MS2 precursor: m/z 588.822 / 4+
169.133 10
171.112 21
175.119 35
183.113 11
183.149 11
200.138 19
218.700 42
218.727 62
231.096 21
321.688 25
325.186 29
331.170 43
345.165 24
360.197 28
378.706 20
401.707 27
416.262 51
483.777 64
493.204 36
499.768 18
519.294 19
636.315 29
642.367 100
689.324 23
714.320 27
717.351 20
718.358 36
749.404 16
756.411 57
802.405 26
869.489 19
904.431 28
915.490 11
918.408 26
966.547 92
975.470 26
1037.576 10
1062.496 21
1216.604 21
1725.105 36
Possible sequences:
- VAPEEHPVLLTEAPLNPK(cam)ANR [0.40]
Ions assigned:
- y1, 175.119
- y3, 360.197
- y5, 642.367
- y5++, 321.688
- y6, 756.411
- y6++, 378.706
- y7, 869.489
- y8, 966.547
- y8++, 483.777
- y9, 1037.576
- y9++, 519.294
- b2, 171.112
- int PLN, 325.186
- int PEEH, 493.204
- int PEEHPV, 689.324

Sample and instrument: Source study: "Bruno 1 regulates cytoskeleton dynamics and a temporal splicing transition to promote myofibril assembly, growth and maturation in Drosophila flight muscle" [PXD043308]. Source species: Drosophila melanogaster. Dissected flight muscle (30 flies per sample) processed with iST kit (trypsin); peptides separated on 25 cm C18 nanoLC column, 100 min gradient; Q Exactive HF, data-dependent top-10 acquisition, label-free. Enzyme: trypsin. Spectra were acquired by HCD fragmentation; the instrument was Q Exactive HF.